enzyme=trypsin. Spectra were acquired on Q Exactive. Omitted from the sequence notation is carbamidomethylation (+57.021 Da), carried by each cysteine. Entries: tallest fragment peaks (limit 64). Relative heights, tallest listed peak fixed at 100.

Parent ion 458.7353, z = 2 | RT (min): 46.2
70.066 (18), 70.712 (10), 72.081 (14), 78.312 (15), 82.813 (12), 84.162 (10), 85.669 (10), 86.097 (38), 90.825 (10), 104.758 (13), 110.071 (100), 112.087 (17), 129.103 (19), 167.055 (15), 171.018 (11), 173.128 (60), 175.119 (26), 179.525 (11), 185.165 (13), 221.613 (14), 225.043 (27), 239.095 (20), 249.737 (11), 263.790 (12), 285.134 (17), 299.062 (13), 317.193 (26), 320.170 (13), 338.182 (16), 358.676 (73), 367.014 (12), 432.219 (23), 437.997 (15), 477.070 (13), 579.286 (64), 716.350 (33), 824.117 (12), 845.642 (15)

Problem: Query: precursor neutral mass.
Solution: It is 915.456 Da, since (m/z − 1.00728) × 2 gives that value.

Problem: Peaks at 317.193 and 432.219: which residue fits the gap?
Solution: The peaks are 115.026 apart, matching aspartate (D) with residue mass 115.027.

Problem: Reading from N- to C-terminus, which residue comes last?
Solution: R (arginine).

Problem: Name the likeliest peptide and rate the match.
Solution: {"SIHFDAAR": "high, 99%"}

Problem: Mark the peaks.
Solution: 175.119 is y(1) +R, 317.193 is y(3) +AA, 432.219 is y(4) +D, 579.286 is y(5) +F, 716.350 is y(6) +H, 358.676 is y(6) 2+, 338.182 is b(3) +SIH, 320.170 is b(3)-H2O, 173.128 is a(2), 285.134 is internal-HF, 86.097 is imm. L/I, 110.071 is imm. H, 112.087 is imm. R-NH3

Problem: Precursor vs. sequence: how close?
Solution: m/z (calc) = 458.7354; error = -0.2 ppm.

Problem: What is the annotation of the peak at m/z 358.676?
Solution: Identity of m/z 358.676: y(6) 2+ - the last 6 residues (HFDAAR), charge 2+.

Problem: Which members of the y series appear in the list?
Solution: y1, y3, y4, y5 and y6.